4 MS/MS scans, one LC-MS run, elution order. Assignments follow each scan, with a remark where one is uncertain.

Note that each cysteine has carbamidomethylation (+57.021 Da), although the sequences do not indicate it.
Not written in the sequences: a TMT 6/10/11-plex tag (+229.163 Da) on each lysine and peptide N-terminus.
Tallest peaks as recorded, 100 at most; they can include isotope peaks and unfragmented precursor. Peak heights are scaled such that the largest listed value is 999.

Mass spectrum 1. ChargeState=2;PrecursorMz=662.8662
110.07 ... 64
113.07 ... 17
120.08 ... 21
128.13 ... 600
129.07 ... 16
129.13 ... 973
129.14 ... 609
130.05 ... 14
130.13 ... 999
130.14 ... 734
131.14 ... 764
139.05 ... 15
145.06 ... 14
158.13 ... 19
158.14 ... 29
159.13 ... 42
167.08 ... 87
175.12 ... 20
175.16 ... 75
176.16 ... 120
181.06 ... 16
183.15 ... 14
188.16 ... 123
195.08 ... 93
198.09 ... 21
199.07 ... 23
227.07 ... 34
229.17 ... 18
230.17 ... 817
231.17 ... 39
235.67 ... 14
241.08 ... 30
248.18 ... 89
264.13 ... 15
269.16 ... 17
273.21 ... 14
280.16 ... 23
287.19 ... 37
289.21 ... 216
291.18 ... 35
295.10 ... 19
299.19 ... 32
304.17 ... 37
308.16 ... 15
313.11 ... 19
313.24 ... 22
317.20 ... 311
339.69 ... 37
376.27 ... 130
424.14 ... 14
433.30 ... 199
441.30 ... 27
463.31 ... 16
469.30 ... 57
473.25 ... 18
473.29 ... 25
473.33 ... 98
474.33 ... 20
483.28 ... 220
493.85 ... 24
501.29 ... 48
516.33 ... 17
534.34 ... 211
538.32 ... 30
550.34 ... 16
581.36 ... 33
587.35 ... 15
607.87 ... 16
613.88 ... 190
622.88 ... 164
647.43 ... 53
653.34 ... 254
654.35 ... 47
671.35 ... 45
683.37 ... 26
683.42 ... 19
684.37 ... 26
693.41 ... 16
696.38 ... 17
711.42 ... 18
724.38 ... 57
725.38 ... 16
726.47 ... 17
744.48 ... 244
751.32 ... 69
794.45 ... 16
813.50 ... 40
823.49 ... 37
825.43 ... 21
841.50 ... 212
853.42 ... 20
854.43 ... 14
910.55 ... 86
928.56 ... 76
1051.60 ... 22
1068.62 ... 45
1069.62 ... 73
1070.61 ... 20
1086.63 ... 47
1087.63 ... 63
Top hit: SPS[Phospho]PLTGK (85%); S[Phospho]PSPLTGK (10%)
Modifications: phosphorylation on S3; Molecular formula: C50[13C]8H100N11[15N]2O19P; Matched intensity: 70%; Bond coverage: 6 of 7
Peak identities for the first candidate: reporter = 128.13, reporter = 129.13, reporter = 129.14, reporter = 130.13, reporter = 130.14, reporter = 131.14, whole tag = 230.17, whole tag isotope = 231.17, a1 = 289.21, b1 = 317.20, y1 = 376.27, y2 = 433.30, b3-H3PO4 = 483.28, y3-H2O = 516.33, y3 = 534.34, parent-H3PO4²⁺ = 613.88, y4 = 647.43, b5-H3PO4 = 693.41, y5-H2O = 726.47, y5 = 744.48, b6-H3PO4 = 794.45, y6-H3PO4 = 813.50, y7-H3PO4 = 910.55

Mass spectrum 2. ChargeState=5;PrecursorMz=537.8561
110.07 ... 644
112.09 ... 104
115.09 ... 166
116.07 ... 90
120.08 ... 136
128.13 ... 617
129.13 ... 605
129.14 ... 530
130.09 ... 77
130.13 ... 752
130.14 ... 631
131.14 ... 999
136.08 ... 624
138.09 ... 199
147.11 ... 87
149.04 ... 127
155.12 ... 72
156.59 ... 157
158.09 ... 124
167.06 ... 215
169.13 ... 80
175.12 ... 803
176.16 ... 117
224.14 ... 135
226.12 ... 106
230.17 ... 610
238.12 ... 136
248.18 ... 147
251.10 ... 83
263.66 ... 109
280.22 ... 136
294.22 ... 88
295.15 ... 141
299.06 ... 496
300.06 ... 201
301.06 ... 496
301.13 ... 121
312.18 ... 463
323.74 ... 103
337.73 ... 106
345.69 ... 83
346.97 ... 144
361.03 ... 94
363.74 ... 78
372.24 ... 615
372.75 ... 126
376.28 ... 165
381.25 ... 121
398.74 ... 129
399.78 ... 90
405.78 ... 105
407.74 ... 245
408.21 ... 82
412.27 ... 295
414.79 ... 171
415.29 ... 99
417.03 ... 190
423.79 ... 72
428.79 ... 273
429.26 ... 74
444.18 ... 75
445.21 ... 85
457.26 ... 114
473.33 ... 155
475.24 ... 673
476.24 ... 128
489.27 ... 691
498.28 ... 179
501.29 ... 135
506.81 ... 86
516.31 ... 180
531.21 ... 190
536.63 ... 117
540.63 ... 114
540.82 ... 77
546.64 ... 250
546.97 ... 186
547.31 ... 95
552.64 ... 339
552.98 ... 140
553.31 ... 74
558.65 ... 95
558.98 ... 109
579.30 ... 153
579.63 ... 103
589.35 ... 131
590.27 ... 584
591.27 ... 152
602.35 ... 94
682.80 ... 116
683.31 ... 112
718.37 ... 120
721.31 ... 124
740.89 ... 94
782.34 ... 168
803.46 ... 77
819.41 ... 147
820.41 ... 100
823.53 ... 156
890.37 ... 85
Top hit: KSS[Phospho]IS[Phospho]SISGRDDLMDYHR (45%); KSS[Phospho]ISS[Phospho]ISGRDDLMDYHR (30%); KSSIS[Phospho]S[Phospho]ISGRDDLMDYHR (10%); another sequence or form (15%)
Peak identities for the first candidate: immonium H = 110.07, immonium R-NH3 = 112.09, reporter = 128.13, reporter = 129.13, reporter = 129.14, reporter = 130.13, reporter = 130.14, reporter = 131.14, immonium Y = 136.08, y2²⁺ = 156.59, y1-NH3 = 158.09, y1 = 175.12, whole tag = 230.17, y3²⁺ = 238.12, b1²⁺ = 294.22, y2-NH3 = 295.15, y2 = 312.18, b2²⁺ = 337.73, b3-H3PO4²⁺ = 372.24, b3-H3PO4²⁺ isotope = 372.75, b4-H3PO4²⁺ = 428.79, internal GRDD = 444.18, y3 = 475.24, y3 isotope = 476.24, y4 = 590.27, y4 isotope = 591.27, y11²⁺ = 682.80, y11²⁺ isotope = 683.31, y5 = 721.31

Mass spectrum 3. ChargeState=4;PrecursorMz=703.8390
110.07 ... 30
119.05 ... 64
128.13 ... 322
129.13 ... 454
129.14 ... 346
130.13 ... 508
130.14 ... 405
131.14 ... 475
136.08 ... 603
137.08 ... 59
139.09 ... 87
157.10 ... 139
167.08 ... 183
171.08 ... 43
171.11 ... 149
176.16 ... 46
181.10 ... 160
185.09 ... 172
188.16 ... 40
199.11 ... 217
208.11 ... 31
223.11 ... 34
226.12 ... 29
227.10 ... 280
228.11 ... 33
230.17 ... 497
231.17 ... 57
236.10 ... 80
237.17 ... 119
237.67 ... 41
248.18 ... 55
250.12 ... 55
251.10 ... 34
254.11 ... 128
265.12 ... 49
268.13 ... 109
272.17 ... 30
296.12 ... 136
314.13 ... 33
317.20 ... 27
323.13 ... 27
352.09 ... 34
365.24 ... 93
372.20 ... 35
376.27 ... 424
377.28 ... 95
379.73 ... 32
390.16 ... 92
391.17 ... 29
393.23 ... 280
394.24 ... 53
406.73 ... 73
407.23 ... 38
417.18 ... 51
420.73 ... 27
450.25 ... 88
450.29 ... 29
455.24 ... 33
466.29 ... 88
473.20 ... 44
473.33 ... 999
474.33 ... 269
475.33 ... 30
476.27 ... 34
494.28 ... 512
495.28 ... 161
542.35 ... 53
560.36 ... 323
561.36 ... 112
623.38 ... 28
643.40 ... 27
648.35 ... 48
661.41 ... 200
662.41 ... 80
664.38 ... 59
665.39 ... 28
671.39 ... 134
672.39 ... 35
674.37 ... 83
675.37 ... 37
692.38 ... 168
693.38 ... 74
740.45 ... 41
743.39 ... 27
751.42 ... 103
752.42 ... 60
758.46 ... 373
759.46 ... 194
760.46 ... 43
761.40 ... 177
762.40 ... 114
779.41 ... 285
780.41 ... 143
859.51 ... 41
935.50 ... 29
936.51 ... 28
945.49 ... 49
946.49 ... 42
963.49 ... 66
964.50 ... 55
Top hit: YTPTSPSYS[Phospho]PSSPEYTPTSPK (50%); YTPTSPSYSPSS[Phospho]PEYTPTSPK (35%); YTPTSPSYSPS[Phospho]SPEYTPTSPK (5%)
Peak identities for the first candidate: reporter = 128.13, reporter = 129.13, reporter = 129.14, reporter = 130.13, reporter = 130.14, reporter = 131.14, immonium Y = 136.08, immonium Y isotope = 137.08, internal SP-CO = 157.10, internal SP-H2O = 167.08, internal TP-CO = 171.11, internal TP-H2O = 181.10, internal SP = 185.09, internal TP = 199.11, internal SY-CO = 223.11, internal PE = 227.10, internal PE isotope = 228.11, whole tag = 230.17, whole tag isotope = 231.17, y2²⁺ = 237.17, y2²⁺ isotope = 237.67, internal SY = 251.10, internal YT = 265.12, y3-NH3²⁺ = 272.17, internal SPE-H2O = 296.12, internal SPE = 314.13, internal S[Phospho]PS = 352.09, a1 = 365.24, y1 = 376.27, y1 isotope = 377.28, y5²⁺ = 379.73, internal PEY = 390.16, internal PEY isotope = 391.17, b1 = 393.23, b1 isotope = 394.24, a2 = 466.29, y2 = 473.33, y2 isotope = 474.33, y2 2nd isotope = 475.33, b2-H2O = 476.27, b2 = 494.28, b2 isotope = 495.28, y3-H2O = 542.35, y3 = 560.36, y3 isotope = 561.36, y4-H2O = 643.40, y4 = 661.41, y4 isotope = 662.41, a4 = 664.38, a4 isotope = 665.39, b4-H2O = 674.37, b4-H2O isotope = 675.37, b4 = 692.38, b4 isotope = 693.38, y5-H2O = 740.45, a5 = 751.42, a5 isotope = 752.42, y5 = 758.46, y5 isotope = 759.46, y5 2nd isotope = 760.46, b5-H2O = 761.40, b5-H2O isotope = 762.40, b5 = 779.41, b5 isotope = 780.41, y6 = 859.51, a7 = 935.50, a7 isotope = 936.51, b7-H2O = 945.49, b7-H2O isotope = 946.49, b7 = 963.49, b7 isotope = 964.50

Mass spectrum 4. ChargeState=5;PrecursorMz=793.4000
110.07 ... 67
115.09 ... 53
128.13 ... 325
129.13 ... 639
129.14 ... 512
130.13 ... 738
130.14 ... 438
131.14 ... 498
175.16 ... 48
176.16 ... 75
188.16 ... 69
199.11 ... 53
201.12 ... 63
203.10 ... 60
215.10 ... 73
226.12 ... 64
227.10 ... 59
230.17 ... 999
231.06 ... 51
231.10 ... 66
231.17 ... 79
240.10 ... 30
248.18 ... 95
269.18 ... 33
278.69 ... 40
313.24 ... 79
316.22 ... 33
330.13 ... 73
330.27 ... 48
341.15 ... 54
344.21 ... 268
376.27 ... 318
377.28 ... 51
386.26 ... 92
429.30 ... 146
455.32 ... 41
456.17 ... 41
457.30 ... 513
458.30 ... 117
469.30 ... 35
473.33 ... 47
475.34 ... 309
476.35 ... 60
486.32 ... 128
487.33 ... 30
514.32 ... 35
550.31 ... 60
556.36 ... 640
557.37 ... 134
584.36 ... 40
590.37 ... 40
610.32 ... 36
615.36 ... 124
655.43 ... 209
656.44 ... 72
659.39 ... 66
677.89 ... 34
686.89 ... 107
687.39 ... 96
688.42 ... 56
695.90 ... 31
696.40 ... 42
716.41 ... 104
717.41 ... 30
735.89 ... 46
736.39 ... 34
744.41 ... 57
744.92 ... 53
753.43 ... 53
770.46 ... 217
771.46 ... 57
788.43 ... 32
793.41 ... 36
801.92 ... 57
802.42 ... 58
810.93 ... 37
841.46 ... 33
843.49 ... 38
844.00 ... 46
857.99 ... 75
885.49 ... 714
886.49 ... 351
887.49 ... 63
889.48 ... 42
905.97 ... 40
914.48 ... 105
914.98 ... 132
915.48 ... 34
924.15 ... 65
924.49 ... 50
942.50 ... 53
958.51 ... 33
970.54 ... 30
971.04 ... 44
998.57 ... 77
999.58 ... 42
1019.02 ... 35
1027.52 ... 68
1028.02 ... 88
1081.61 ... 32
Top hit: NIVVDDITEQKPEPQDDGKS[Phospho]TES[Phospho]DVK (85%); NIVVDDITEQKPEPQDDGKS[Phospho]T[Phospho]ESDVK (5%)
Modifications: phosphorylation on S20 and phosphorylation on S23; Molecular formula: C152[13C]16H278N36[15N]4O64P2; Matched intensity: 80%; Bond coverage: 11 of 25
Peak identities for the first candidate: reporter = 128.13, reporter = 129.13, reporter = 129.14, reporter = 130.13, reporter = 130.14, reporter = 131.14, internal PE-CO = 199.11, internal TE-CO = 203.10, internal VD = 215.10, internal PQ = 226.12, internal PE = 227.10, whole tag = 230.17, internal DD = 231.06, internal TE = 231.10, whole tag isotope = 231.17, a1 = 316.22, internal VDD = 330.13, internal PQD = 341.15, b1 = 344.21, y1 = 376.27, y1 isotope = 377.28, a2 = 429.30, internal KP = 455.32, internal PQDD = 456.17, b2 = 457.30, b2 isotope = 458.30, y2 = 475.34, y2 isotope = 476.35, internal QK = 486.32, internal QK isotope = 487.33, b3 = 556.36, b3 isotope = 557.37, internal KPE = 584.36, y3 = 590.37, internal EQK = 615.36, b4 = 655.43, b4 isotope = 656.44, y4-H3PO4 = 659.39, internal TEQK = 716.41, internal TEQK isotope = 717.41, y9-H3PO4²⁺ = 735.89, y9-H3PO4²⁺ isotope = 736.39, b5-NH3 = 753.43, b5 = 770.46, b5 isotope = 771.46, y5-H3PO4 = 788.43, b6 = 885.49, b6 isotope = 886.49, b6 2nd isotope = 887.49, y6-H3PO4 = 889.48, b13²⁺ = 970.54, b13²⁺ isotope = 971.04, b7 = 998.57, b7 isotope = 999.58, b8-H2O = 1081.61

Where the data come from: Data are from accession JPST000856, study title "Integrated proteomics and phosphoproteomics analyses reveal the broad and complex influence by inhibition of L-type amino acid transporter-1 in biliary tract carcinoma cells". Source species: Homo sapiens. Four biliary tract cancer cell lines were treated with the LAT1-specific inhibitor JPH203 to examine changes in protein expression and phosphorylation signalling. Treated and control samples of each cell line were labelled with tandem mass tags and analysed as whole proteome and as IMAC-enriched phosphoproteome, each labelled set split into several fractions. Recorded for this sample: strain: KKU-100; material: biliary tract cancer cells; extract: IMAC phosphopeptide enrichment. The protease here was trypsin. These spectra were measured on Q Exactive.